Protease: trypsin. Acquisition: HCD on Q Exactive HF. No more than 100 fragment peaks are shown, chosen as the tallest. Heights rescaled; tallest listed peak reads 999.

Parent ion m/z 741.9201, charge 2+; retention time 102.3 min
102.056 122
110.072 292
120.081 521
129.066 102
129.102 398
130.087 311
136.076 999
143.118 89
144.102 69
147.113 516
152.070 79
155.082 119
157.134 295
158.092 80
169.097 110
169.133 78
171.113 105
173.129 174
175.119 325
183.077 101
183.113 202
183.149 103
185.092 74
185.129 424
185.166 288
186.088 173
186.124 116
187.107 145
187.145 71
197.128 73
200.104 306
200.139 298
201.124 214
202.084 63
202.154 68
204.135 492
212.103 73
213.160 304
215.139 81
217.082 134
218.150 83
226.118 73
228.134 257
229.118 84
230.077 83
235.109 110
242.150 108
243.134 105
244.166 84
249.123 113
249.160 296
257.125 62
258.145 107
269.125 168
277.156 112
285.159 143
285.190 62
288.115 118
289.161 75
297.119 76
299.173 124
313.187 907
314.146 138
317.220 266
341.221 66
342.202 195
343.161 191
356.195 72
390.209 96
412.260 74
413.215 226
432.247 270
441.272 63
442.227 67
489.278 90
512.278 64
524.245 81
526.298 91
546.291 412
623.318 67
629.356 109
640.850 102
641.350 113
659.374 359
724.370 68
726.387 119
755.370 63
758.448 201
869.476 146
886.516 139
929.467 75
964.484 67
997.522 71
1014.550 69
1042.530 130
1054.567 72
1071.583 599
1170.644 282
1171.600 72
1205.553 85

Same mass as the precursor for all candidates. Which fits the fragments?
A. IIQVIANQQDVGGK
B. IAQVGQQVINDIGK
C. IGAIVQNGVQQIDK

Choice B (IAQVGQQVINDIGK).

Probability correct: 0.99
Fragment annotation: 129.10 = y1-H2O | 130.09 = y1-NH3 | 147.11 = y1 | 157.13 = a2 | 185.13 = b2 | 186.12 = y2-H2O | 187.11 = y2-NH3 | 204.14 = y2 | 285.19 = a3 | 299.17 = int(AQV) | 313.19 = b3 | 314.15 = int(GQQ) | 317.22 = y3 | 341.22 = int(QVI) | 343.16 = int(IND) | 356.20 = int(QQV) | 412.26 = b4 | 413.22 = int(QVGQ) | 432.25 = y4 | 546.29 = y5 | 640.85 = y12-H2O²⁺ | 641.35 = y12-H2O²⁺ isotope | 659.37 = y6 | 758.45 = y7 | 869.48 = y8-NH3 | 997.52 = y9-NH3 | 1014.55 = y9 | 1054.57 = y10-NH3 | 1071.58 = y10 | 1170.64 = y11